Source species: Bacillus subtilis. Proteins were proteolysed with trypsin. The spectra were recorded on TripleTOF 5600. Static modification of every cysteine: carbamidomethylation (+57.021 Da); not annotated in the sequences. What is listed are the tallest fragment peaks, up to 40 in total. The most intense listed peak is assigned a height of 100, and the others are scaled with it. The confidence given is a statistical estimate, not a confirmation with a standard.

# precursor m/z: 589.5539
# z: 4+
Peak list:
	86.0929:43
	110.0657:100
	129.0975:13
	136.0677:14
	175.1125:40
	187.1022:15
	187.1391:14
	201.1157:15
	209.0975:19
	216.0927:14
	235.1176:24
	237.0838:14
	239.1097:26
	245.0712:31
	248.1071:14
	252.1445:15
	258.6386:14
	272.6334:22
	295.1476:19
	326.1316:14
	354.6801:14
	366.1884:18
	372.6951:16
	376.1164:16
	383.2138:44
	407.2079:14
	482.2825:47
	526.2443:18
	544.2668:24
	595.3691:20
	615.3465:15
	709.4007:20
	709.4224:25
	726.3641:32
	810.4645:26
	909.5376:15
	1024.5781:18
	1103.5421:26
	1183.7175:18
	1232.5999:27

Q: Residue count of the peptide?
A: It has 21 residues.

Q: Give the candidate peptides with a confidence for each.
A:
1. HTAPHVTLMDEVDVTNLVAHR (0.99)

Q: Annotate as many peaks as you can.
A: 235.1176 [int. PH] | 239.1097 [b2] | 272.6334 [b5++] | 295.1476 [y2-NH3] | 366.1884 [y3-NH3] | 372.6951 [b7++] | 376.1164 [int. MDE] | 383.2138 [y3] | 407.2079 [b4] | 482.2825 [y4] | 526.2443 [b5-H2O] | 544.2668 [b5] | 595.3691 [y5] | 709.4007 [y6] | 726.3641 [b7-H2O] | 810.4645 [y7] | 909.5376 [y8] | 1103.5421 [b10]

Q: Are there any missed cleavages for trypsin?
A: None present.

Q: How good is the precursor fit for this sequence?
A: The calculated value is m/z 589.5523, and the resulting error is +2.7 ppm.